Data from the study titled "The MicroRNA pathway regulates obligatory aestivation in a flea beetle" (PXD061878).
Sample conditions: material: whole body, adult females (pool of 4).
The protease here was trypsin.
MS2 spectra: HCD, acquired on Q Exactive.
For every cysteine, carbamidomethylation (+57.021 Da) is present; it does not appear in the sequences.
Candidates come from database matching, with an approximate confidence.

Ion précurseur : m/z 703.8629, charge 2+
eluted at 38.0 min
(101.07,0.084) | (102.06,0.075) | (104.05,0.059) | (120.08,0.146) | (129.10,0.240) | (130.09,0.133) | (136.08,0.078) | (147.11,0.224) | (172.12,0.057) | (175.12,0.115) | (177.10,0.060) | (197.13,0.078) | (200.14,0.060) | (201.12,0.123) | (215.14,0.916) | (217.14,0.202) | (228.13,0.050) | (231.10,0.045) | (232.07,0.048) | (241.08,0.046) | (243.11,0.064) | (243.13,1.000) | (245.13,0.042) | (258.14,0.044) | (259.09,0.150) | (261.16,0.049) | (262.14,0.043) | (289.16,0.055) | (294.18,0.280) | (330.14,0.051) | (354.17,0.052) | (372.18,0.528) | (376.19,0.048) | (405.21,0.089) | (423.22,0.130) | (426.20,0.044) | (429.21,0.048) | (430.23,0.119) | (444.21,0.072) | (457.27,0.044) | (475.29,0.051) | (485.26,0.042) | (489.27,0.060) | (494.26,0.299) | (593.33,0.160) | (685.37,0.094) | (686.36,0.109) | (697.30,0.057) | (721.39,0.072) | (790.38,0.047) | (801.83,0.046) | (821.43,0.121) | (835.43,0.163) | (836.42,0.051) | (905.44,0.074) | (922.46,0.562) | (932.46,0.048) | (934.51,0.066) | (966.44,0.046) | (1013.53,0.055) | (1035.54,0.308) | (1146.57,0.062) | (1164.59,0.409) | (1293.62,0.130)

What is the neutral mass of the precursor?
Neutral mass = 2 × (m/z − 1.00728) = 1405.711 Da.

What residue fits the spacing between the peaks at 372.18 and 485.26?
It works out to 113.08, which fits leucine or isoleucine (L/I) (residue mass 113.08).

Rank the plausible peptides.
IEELSNQVAEFK (prob. 0.99)

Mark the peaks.
m/z 243.13: b2
m/z 215.14: a2
m/z 922.46: y8
m/z 372.18: b3
m/z 1164.59: y10
m/z 1035.54: y9
m/z 494.26: y4
m/z 294.18: y2
m/z 129.10: y1-H2O
m/z 147.11: y1
m/z 835.43: y7
m/z 593.33: y5
m/z 259.09: internal EE
m/z 120.08: imm. F
m/z 130.09: y1-NH3
m/z 423.22: y3
m/z 1293.62: y11
m/z 201.12: internal LS
m/z 405.21: y3-H2O
m/z 101.07: imm. Q
m/z 102.06: imm. E
m/z 905.44: y8-NH3
m/z 444.21: internal ELSN
m/z 721.39: y6
m/z 243.11: internal NQ
m/z 1146.57: y10-H2O
m/z 200.14: internal QV-CO
m/z 354.17: b3-H2O
m/z 330.14: internal SNQ
m/z 228.13: internal QV
m/z 429.21: internal SNQV
m/z 241.08: internal EE-H2O
m/z 231.10: internal EE-CO
m/z 457.27: a4
m/z 485.26: b4